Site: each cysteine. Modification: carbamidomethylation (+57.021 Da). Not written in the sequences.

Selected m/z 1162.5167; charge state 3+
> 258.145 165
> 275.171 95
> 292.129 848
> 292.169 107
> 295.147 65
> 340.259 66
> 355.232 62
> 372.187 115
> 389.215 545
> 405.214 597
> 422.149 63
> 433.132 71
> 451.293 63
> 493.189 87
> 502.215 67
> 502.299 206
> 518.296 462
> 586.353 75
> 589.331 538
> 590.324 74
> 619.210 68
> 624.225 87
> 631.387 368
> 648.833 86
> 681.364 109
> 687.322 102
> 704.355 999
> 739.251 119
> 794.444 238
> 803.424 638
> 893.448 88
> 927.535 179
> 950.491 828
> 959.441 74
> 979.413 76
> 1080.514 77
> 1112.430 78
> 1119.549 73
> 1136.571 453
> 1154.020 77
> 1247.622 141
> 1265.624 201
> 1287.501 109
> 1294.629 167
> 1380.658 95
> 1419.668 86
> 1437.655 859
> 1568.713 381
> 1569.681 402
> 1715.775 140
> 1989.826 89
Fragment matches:
y2-NH3 258.145
y2 275.171
b2 292.129
int. ILL 340.259
int. QIL 355.232
y3-NH3 372.187
y3 389.215
b3 405.214
int. CNF 422.149
int. ACNF 493.189
y4 502.299
b4 518.296
y5 589.331
b5 631.387
y6-NH3 687.322
y6 704.355
b6 794.444
y7 803.424
y8 950.491
y9-NH3 1119.549
y9 1136.571
y10-H2O 1247.622
y10 1265.624
b11 1294.629
y11 1380.658
y12-H2O 1419.668
y12 1437.655
y13 1568.713
y14 1715.775
y16 1989.826
Interpretation: YQILLYNGDVDMACNFMGDEWFVDSLNQK (99%)
Mods: only the fixed ones
Elemental formula: C155H225N37O49S3
Matched intensity: 82%
Bonds covered: 20 of 28
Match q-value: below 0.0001
Order not fixed by the main ion series: Y1-Q2, N7-D11, M12-A13, C14-N15, Q28-K29

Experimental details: This one is from Cricetulus griseus. Sample conditions: strain: CHO-K1 (monoclonal antibody producing); material: cells; medium: SFM-II; treatment: 37 °C (no shift). Digestion enzyme: trypsin. Fragmentation was carried out by HCD, with Orbitrap Eclipse as the instrument.